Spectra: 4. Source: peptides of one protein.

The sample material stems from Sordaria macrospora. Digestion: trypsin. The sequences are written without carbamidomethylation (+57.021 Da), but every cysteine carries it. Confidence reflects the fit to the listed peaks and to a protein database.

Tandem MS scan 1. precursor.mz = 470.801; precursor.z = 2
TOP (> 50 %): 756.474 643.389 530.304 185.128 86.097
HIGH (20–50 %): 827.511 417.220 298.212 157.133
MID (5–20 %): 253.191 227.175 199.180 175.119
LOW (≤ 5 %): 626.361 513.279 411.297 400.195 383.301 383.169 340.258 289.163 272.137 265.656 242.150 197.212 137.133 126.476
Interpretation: IALLIQNR
Confidence in the match: almost certain, 99%
Next best: none
Labelled peaks:
| m/z | ion |
|---|---|
| 86.097 | immonium L/I |
| 157.133 | a2 |
| 175.119 | y1 |
| 185.128 | b2 |
| 199.180 | int(LL-28) |
| 227.175 | int(LL) |
| 242.150 | int(IQ) |
| 265.656 | y4^2 |
| 272.137 | y2-17 |
| 289.163 | y2 |
| 298.212 | b3 |
| 340.258 | int(LLI) |
| 383.301 | a4 |
| 400.195 | y3-17 |
| 411.297 | b4 |
| 417.220 | y3 |
| 513.279 | y4-17 |
| 530.304 | y4 |
| 626.361 | y5-17 |
| 643.389 | y5 |
| 756.474 | y6 |
| 827.511 | y7 |

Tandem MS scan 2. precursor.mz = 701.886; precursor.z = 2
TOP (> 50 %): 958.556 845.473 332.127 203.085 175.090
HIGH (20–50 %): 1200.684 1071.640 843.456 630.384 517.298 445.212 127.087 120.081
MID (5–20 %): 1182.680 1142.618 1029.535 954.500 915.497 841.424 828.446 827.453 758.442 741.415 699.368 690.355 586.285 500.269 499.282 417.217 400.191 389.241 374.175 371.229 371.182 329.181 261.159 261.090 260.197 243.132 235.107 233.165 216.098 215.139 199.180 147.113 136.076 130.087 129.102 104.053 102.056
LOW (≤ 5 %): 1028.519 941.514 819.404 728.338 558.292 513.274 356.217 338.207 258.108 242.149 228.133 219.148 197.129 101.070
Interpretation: AMELLSQLQELK
Confidence in the match: almost certain, 99%
Next best: none
Labelled peaks:
| m/z | ion |
|---|---|
| 101.070 | immonium Q |
| 102.056 | immonium E |
| 104.053 | immonium M |
| 129.102 | y1-18 |
| 130.087 | y1-17 |
| 147.113 | y1 |
| 175.090 | a2 |
| 203.085 | b2 |
| 215.139 | int(EL-28) |
| 216.098 | int(SQ) |
| 242.149 | int(QL) |
| 243.132 | int(EL) |
| 258.108 | int(QE) |
| 260.197 | y2 |
| 261.090 | int(ME) |
| 329.181 | int(LSQ) |
| 332.127 | b3 |
| 338.207 | int(ELL-18) |
| 356.217 | int(ELL) |
| 371.229 | y3-18 |
| 374.175 | int(MEL) |
| 389.241 | y3 |
| 417.217 | a4 |
| 445.212 | b4 |
| 499.282 | y4-18 |
| 500.269 | y4-17 |
| 517.298 | y4 |
| 558.292 | b5 |
| 630.384 | y5 |
| 741.415 | y6-17 |
| 758.442 | y6 |
| 828.446 | y7-17 |
| 845.473 | y7 |
| 958.556 | y8 |
| 1071.640 | y9 |
| 1182.680 | y10-18 |
| 1200.684 | y10 |

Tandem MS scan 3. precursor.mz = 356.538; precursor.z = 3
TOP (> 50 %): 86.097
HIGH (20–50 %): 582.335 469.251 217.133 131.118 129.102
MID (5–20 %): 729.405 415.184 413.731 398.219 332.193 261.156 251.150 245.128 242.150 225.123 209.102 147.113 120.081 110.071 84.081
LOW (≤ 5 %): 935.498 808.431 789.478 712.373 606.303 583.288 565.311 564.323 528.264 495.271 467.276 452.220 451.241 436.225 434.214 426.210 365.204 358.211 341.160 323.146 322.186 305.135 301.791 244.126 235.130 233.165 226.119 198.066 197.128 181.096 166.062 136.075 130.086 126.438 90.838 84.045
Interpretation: LQPFIHANK
Confidence in the match: almost certain, 99%
Next best: none
Labelled peaks:
| m/z | ion |
|---|---|
| 84.045 | immonium Q-17 |
| 84.081 | immonium K-17 |
| 86.097 | immonium L/I |
| 110.071 | immonium H |
| 120.081 | immonium F |
| 129.102 | y1-18 |
| 130.086 | y1-17 |
| 147.113 | y1 |
| 209.102 | int(HA) |
| 217.133 | int(PF-28) |
| 225.123 | b2-17 |
| 226.119 | int(QP) |
| 235.130 | y4^2 |
| 242.150 | b2 |
| 244.126 | y2-17 |
| 245.128 | int(PF) |
| 251.150 | int(IH) |
| 261.156 | y2 |
| 322.186 | int(IHA) |
| 323.146 | int(HAN) |
| 332.193 | y3 |
| 358.211 | int(PFI) |
| 365.204 | y6^2 |
| 398.219 | int(FIH) |
| 413.731 | y7^2 |
| 451.241 | y4-18 |
| 452.220 | y4-17 |
| 469.251 | y4 |
| 495.271 | int(PFIH) |
| 565.311 | y5-17 |
| 582.335 | y5 |
| 712.373 | y6-17 |
| 729.405 | y6 |

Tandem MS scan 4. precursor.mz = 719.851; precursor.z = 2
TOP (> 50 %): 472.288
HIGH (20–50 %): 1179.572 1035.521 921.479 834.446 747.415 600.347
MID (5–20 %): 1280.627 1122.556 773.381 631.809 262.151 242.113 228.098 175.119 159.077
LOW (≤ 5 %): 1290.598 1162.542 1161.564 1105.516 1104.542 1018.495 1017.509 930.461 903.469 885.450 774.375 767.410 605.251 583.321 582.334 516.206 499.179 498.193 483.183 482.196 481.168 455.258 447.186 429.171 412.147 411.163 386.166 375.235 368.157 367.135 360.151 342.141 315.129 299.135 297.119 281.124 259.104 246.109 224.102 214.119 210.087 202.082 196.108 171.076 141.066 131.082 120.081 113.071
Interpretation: ASTGSNSSFQPLSR
Confidence in the match: almost certain, 99%
Next best: none
Labelled peaks:
| m/z | ion |
|---|---|
| 120.081 | immonium F |
| 131.082 | a2 |
| 141.066 | b2-18 |
| 159.077 | b2 |
| 175.119 | y1 |
| 202.082 | int(SN) |
| 228.098 | int(STG-18) |
| 242.113 | b3-18 |
| 246.109 | int(STG) |
| 259.104 | int(GSN) |
| 262.151 | y2 |
| 299.135 | b4-18 |
| 360.151 | int(TGSN) |
| 375.235 | y3 |
| 386.166 | b5-18 |
| 455.258 | y4-17 |
| 472.288 | y4 |
| 582.334 | y5-18 |
| 583.321 | y5-17 |
| 600.347 | y5 |
| 605.251 | b7 |
| 631.809 | y12-18^2 |
| 747.415 | y6 |
| 834.446 | y7 |
| 903.469 | y8-18 |
| 921.479 | y8 |
| 1017.509 | y9-18 |
| 1018.495 | y9-17 |
| 1035.521 | y9 |
| 1104.542 | y10-18 |
| 1122.556 | y10 |
| 1161.564 | y11-18 |
| 1162.542 | y11-17 |
| 1179.572 | y11 |
| 1280.627 | y12 |

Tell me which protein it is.
Ras-GAP domain-containing protein (SMACR_06397, A0A8S8ZC67).

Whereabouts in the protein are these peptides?
ASTGSNSSFQPLSR (11-24), IALLIQNR (100-107), LQPFIHANK (415-423), AMELLSQLQELK (587-598).

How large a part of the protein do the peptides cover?
Coverage: 43 of 780 residues, 6%.